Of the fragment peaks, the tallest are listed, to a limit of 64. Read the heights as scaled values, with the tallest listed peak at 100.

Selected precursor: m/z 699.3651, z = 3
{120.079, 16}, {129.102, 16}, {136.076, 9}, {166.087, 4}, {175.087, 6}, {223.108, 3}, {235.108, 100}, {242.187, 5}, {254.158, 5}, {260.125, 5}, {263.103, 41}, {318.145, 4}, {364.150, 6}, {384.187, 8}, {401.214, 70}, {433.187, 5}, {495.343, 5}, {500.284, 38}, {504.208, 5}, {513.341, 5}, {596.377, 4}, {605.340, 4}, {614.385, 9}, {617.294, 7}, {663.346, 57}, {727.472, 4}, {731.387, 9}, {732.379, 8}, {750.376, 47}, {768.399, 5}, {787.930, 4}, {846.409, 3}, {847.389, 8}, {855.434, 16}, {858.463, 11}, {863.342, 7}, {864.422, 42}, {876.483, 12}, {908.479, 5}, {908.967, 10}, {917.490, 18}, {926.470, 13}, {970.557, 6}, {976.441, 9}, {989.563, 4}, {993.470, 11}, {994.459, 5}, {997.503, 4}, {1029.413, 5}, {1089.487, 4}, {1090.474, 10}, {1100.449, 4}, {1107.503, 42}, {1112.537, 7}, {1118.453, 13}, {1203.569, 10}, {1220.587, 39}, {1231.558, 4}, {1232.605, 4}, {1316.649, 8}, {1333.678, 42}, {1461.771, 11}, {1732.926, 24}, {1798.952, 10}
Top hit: DFTGTIKLLNENSYVPRE - confident
Monoisotopic mass: 2095.0586 Da
Error: +7.1 ppm
Bond coverage: 13 of 17
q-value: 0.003
Protein match: Transferrin receptor protein 1 (TFRC, P02786)
Precursor neutral mass: 2095.073 Da
Residues the ladder does not order: D1-F2, G4-T5, P16-E18
Assignments:
{120.079, 16} (F immonium), {129.102, 16} (unknown), {136.076, 9} (Y immonium), {166.087, 4} (unknown), {175.087, 6} (unknown), {223.108, 3} (unknown), {235.108, 100} (a2), {242.187, 5} (internal-IK), {254.158, 5} (unknown), {260.125, 5} (internal-TGT), {263.103, 41} (b2), {318.145, 4} (unknown), {364.150, 6} (b3), {384.187, 8} (y3-NH3), {401.214, 70} (y3), {433.187, 5} (unknown), {495.343, 5} (unknown), {500.284, 38} (y4), {504.208, 5} (b5-H2O), {513.341, 5} (unknown), {596.377, 4} (unknown), {605.340, 4} (unknown), {614.385, 9} (unknown), {617.294, 7} (b6-H2O), {663.346, 57} (y5), {727.472, 4} (unknown), {731.387, 9} (y12^2), {732.379, 8} (unknown), {750.376, 47} (y6), {768.399, 5} (unknown), {787.930, 4} (y13^2), {846.409, 3} (y7-H2O), {847.389, 8} (y7-NH3), {855.434, 16} (unknown), {858.463, 11} (unknown), {863.342, 7} (unknown), {864.422, 42} (y7), {876.483, 12} (b8), {908.479, 5} (y16-H2O^2), {908.967, 10} (y16-NH3^2), {917.490, 18} (y16^2), {926.470, 13} (unknown), {970.557, 6} (unknown), {976.441, 9} (y8-NH3), {989.563, 4} (b9), {993.470, 11} (y8), {994.459, 5} (unknown), {997.503, 4} (unknown), {1029.413, 5} (unknown), {1089.487, 4} (y9-H2O), {1090.474, 10} (y9-NH3), {1100.449, 4} (unknown), {1107.503, 42} (y9), {1112.537, 7} (unknown), {1118.453, 13} (unknown), {1203.569, 10} (y10-NH3), {1220.587, 39} (y10), {1231.558, 4} (unknown), {1232.605, 4} (unknown), {1316.649, 8} (y11-NH3), {1333.678, 42} (y11), {1461.771, 11} (y12), {1732.926, 24} (y15), {1798.952, 10} (unknown)

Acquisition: Sample from Homo sapiens. Sample conditions: strain: C1R.B*35:01; material: B-lymphoblastoid cells; genotype: transfected with HLA-B*35:01; treatment: uninfected; extract: HLA class I peptides immunopurified with W6/32 antibody; fraction: pool 7. Digestion: none; peptides measured without protease treatment. Acquired on Q Exactive.